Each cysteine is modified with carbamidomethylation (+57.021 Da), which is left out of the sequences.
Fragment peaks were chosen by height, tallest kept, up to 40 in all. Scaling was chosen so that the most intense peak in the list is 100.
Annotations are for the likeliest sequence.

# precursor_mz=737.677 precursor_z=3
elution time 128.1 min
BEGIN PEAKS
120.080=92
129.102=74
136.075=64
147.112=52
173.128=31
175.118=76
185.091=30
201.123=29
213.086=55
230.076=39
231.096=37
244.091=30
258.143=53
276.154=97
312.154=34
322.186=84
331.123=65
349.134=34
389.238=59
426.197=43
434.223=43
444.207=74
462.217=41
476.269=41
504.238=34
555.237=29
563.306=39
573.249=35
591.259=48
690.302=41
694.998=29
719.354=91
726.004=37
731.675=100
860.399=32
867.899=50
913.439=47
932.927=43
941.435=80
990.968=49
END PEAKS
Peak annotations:
| m/z | ion |
|---|---|
| 175.118 | y1 +R |
| 322.186 | y2 +F |
| 913.439 | y7 |
| 867.899 | y14(2+) |
| 941.435 | y15(2+) +F |
| 990.968 | y16(2+) +V |
| 231.096 | b2 +ET |
| 932.927 | y15-NH3(2+) |
| 213.086 | b2-H2O |
| 312.154 | b3-H2O |
| 731.675 | precursor-H2O(3+) |
| 120.080 | Imm-F |
| 136.075 | Imm-Y |
Match: ETVFSVQNLIEGLEYEFR plus a calcium ion in place of two protons (+37.947 Da), site not determined
How sure: 0.40
Observed mass: 2210.009 Da

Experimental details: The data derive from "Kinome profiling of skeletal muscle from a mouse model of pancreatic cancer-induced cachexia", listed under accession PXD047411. Taxonomy: Mus musculus. Sample conditions: strain: C57BL/6J; material: quadriceps muscle; extract: multiplexed kinase inhibitor bead enrichment. Digestion of the proteins employed trypsin. Instrument = Q Exactive HF; fragmentation = HCD.